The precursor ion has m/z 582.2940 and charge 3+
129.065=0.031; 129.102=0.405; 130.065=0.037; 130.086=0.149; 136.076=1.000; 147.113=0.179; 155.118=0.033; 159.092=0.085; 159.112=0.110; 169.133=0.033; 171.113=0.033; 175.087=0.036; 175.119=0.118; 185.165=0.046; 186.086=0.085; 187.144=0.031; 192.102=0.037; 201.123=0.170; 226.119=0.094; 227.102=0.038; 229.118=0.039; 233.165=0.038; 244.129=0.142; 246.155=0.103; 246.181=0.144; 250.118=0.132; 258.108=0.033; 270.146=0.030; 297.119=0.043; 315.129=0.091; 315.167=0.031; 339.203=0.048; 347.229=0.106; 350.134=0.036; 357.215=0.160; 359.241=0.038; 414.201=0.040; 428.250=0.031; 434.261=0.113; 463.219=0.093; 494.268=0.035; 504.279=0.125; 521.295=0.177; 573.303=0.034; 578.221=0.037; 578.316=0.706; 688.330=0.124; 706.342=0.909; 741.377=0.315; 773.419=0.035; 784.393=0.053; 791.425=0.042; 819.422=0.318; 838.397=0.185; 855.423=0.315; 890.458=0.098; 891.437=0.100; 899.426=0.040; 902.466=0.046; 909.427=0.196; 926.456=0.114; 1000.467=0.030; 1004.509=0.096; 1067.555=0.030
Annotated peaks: y1-H2O 129.102, y1-NH3 130.086, immonium Y 136.076, y1 147.113, internal AN 186.086, internal TV 201.123, b2-H2O 226.119, b2-NH3 227.102, internal DL 229.118, b2 244.129, y2 246.181, b3-H2O 339.203, y3 347.229, internal FSD 350.134, b3 357.215, internal DIAN 414.201, y4 434.261, internal DLFS 463.219, b4 504.279, y5 521.295, b5-H2O 573.303, y6 578.316, b6-H2O 688.330, b6 706.342, y7 741.377, a7 791.425, b7 819.422, y8-NH3 838.397, y8 855.423, b8 890.458, y9-NH3 909.427, y9 926.456, b9 1004.509
Hits:
1) KDLFSDIANYGSSTVK [99%]
Molecular formula: C77H121N19O27 | Calculated monoisotopic mass: 1743.8679 Da | Error: -4.4 ppm | Matched intensity: 81% | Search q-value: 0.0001 | Protein match: VWFD domain-containing protein (DPMN_105036, A0A9D4H8U5) | Protein positions: 940-955 | Species: Dreissena polymorpha | Measured neutral mass: 1743.860 Da

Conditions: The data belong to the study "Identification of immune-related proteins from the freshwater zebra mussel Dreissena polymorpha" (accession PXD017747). The sample was taken from Dreissena polymorpha. Proteins were subjected to digestion with trypsin. Instrument for these spectra: Q Exactive HF.